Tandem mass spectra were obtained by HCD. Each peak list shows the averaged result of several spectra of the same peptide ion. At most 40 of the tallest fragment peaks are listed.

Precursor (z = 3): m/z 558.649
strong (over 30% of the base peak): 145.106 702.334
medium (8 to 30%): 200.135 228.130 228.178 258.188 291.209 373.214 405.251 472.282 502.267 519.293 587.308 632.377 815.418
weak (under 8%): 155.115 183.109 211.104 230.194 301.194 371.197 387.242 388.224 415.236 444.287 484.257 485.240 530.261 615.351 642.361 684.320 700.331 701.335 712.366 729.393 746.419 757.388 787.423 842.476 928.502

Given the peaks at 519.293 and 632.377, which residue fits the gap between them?
Gap: 113.084 | Match: leucine or isoleucine (L/I) | Residue mass: 113.084

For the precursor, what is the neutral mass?
1672.925 Da, found by subtracting 1.00728 from the m/z and multiplying the difference by 3.

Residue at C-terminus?
Lysine (K).

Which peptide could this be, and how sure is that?
(itraq4)-IDVDDILNLNNK(itraq4), 99%

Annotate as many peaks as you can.
b5 at 702.334, whole tag at 145.106, b2 at 373.214, y3 at 519.293, y1 at 291.209, y2 at 405.251, b4 at 587.308, b6 at 815.418, b3 at 472.282, y3-NH3 at 502.267, int LN at 228.130, int LN-CO at 200.135, b1 at 258.188, y4 at 632.377, y5 at 746.419, y2-NH3 at 388.224, y5-NH3 at 729.393, a1 at 230.194, a6 at 787.423, a3 at 444.287, y4-NH3 at 615.351, y2-H2O at 387.242, b7 at 928.502, b5-H2O at 684.320, y6-NH3 at 842.476

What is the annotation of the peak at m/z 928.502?
Peak m/z 928.502 -> b7: the first 7 residues (IDVDDIL), charge 1+.

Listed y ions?
y1, y2, y3, y4 and y5.

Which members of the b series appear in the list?
b1, b2, b3, b4, b5, b6 and b7.